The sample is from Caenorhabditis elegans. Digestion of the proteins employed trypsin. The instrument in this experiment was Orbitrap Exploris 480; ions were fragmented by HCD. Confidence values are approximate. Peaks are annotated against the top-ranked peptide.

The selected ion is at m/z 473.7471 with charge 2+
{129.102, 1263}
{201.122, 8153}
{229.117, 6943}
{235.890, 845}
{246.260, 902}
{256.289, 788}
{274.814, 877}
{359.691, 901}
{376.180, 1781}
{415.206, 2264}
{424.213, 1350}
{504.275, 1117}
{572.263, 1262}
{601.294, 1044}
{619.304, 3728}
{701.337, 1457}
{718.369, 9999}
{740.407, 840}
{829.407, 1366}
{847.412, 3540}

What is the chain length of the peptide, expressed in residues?
The peptide has 8 residues.

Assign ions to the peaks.
376.180: y3 +NDK, 504.275: y4 +K, 619.304: y5 +D, 718.369: y6 +V, 359.691: y6++, 847.412: y7 +E, 424.213: y7++, 229.117: b2 +VE, 129.102: y1-H2O, 601.294: y5-H2O, 701.337: y6-NH3, 829.407: y7-H2O, 415.206: y7-H2O++, 201.122: a2

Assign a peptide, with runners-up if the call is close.
- VEVDKNDK (0.99)

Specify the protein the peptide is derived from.
Heat shock protein 90 (hsp-90, Q18688), residues 620 to 627.

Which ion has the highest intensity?
The peak at m/z 718.369 is y6: the last 6 residues (VDKNDK), charge 1+.

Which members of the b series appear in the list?
b2.